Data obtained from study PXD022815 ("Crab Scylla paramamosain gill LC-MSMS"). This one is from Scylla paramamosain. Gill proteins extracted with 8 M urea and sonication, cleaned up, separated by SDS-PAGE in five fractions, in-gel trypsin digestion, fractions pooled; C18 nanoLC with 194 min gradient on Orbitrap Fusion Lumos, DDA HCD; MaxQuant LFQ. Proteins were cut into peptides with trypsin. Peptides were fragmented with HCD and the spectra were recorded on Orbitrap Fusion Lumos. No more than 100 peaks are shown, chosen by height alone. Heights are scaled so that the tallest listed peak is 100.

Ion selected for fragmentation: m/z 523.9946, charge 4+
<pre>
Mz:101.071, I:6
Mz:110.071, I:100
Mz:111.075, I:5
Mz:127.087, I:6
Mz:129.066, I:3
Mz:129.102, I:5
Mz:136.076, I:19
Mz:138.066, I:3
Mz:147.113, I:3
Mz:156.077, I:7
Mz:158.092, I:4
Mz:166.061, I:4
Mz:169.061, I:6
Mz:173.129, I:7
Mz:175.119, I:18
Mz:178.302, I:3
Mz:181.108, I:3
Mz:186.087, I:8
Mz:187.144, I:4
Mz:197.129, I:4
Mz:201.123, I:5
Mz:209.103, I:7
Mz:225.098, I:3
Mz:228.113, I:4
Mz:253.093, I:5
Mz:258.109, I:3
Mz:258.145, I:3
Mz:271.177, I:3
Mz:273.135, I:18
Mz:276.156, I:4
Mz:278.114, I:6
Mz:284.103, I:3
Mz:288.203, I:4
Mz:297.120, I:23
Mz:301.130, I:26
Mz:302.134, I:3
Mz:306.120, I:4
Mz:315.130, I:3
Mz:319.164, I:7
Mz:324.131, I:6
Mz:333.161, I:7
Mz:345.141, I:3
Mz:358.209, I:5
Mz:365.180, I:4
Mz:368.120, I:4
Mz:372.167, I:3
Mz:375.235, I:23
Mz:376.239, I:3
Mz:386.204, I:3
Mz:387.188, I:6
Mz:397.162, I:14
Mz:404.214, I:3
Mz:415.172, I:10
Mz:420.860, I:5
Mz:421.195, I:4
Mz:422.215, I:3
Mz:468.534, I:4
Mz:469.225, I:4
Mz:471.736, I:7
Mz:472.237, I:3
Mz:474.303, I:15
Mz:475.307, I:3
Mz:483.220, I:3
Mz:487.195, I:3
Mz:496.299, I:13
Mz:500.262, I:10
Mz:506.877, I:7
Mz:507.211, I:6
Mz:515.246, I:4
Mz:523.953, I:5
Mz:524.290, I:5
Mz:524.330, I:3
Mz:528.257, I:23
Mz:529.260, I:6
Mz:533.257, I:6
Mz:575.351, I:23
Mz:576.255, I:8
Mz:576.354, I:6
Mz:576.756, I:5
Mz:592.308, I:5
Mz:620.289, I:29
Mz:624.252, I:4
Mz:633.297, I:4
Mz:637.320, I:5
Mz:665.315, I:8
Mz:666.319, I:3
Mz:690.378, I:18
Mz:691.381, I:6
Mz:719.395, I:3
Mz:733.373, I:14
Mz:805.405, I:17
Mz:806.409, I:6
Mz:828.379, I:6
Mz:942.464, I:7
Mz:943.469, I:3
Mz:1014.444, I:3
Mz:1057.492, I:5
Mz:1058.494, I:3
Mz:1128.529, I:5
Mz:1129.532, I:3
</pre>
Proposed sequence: HYNIHYHADHDDTVSIR
Est. probability: 0.99
Modified residues: none
Formula: C91H129N29O29
Monoisotopic mass: 2091.9511 Da
Precursor error: -0.9 ppm
Matched intensity: 69%
Cleavages seen: 15 of 16
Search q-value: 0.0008
Observed mass: 2091.949 Da
Order not shown by the fragments: H1-Y2
Identified fragments:
- 110.071: imm(H)
- 301.130: b2
- 528.257: b4
- 575.351: y5
- 375.235: y3
- 136.076: imm(Y)
- 175.119: y1
- 690.378: y6
- 273.135: a2
- 805.405: y7
- 474.303: y4
- 397.162: b3-H2O
- 415.172: b3
- 500.262: a4
- 665.315: b5
- 576.255: b9(2+)
- 942.464: y8
- 173.129: TV-CO internal
- 506.877: b12(3+)
- 333.161: b5(2+)
- 209.103: HA internal
- 471.736: y8(2+)
- 806.409: y7 13C
- 278.114: YN internal
- 507.211: b12(3+) 13C
- 324.131: HAD internal
- 828.379: b6
- 691.381: y6 13C
- 529.260: b4 13C
- 576.354: y5 13C
- 1128.529: y10
- 1057.492: y9
- 201.123: TV internal
- 637.320: a5
- 576.756: b9(2+) 13C
- 111.075: imm(H) 13C
- 253.093: DH internal
- 358.209: y3-NH3
- 468.534: b11(3+)
- 633.297: y11(2+)
- 158.092: y1-NH3
- 288.203: y2
- 368.120: DHD internal
- 302.134: b2 13C
- 1129.532: y10 13C
- 181.108: HA-CO internal
- 943.469: y8 13C
- 487.195: YHAD internal
- 475.307: y4 13C
- 225.098: DH-CO internal
- 271.177: y2-NH3
- 376.239: y3 13C
- 483.220: b7(2+)
- 666.319: b5 13C
- 472.237: y8(2+) 13C
- 372.167: YHA internal
- 1058.494: y9 13C